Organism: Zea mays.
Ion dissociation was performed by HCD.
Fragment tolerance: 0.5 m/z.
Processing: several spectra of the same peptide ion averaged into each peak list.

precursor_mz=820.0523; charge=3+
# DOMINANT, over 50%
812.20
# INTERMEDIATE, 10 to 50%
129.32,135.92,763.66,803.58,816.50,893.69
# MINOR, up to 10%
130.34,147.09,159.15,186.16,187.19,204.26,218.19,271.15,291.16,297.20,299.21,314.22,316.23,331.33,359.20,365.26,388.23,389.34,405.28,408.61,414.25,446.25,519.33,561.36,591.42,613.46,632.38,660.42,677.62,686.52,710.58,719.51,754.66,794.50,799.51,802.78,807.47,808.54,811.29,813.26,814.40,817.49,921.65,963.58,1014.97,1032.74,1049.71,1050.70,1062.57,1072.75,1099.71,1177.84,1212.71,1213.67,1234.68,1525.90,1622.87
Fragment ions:
129.32,y1-H2O
147.09,y1
159.15,imm. W
186.16,y2-H2O
204.26,y2
291.16,y3
297.20,b3-H2O
388.23,y4-NH3
405.28,y4
519.33,y5
632.38,y6
686.52,y13^2
719.51,y7
763.66,y15^2
799.51,y8-NH3
812.20,y16^2
816.50,y8
817.49,y8 M+1
893.69,y17^2
963.58,y9
1014.97,y19^2
1062.57,y10
1072.75,y20^2
1234.68,y12
1525.90,y15
1622.87,y16
Possible sequences:
* SGK[Acetyl]DGWYPPGHGDVFPSLNNSGK (90%)
* [Acetyl]-SGKDGWYPPGHGDVFPSLNNSGK (5%)
Too few site-determining ions to place the modification firmly.
PTMs: acetylation on K3
Formula: C110H156N30O35
Theoretical neutral mass: 2457.1349 Da
Intensity explained: 56%
Bond coverage: 17 of 22
Residues whose order the peaks leave open: S1-K3, G5-W6, P9-G10, G12-D13